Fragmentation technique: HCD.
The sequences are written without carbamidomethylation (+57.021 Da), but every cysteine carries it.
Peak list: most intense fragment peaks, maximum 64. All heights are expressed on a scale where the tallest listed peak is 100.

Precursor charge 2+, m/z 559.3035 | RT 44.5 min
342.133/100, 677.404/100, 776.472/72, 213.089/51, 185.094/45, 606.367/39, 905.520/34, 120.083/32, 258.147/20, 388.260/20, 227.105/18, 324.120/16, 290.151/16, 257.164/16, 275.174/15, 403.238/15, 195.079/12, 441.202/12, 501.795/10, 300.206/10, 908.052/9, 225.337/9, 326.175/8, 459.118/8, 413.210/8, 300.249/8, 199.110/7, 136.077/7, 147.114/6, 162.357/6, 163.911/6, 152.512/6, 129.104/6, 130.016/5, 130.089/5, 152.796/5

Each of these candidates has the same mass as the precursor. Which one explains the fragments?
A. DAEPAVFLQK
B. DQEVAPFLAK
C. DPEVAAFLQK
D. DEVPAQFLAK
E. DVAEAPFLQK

DPEVAAFLQK, option C.

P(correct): 99%
Fragment annotation: b3 = 342.133 | y6 = 677.404 | y7 = 776.472 | b2 = 213.089 | a2 = 185.094 | y5 = 606.367 | y8 = 905.520 | imm(F) = 120.083 | y2-17 = 258.147 | y3 = 388.260 | internal PE = 227.105 | b3-18 = 324.120 | internal AAF = 290.151 | y2-18 = 257.164 | y2 = 275.174 | internal AAFL = 403.238 | b2-18 = 195.079 | b4 = 441.202 | internal PEV = 326.175 | internal PE-28 = 199.110 | y1 = 147.114 | y1-18 = 129.104 | y1-17 = 130.089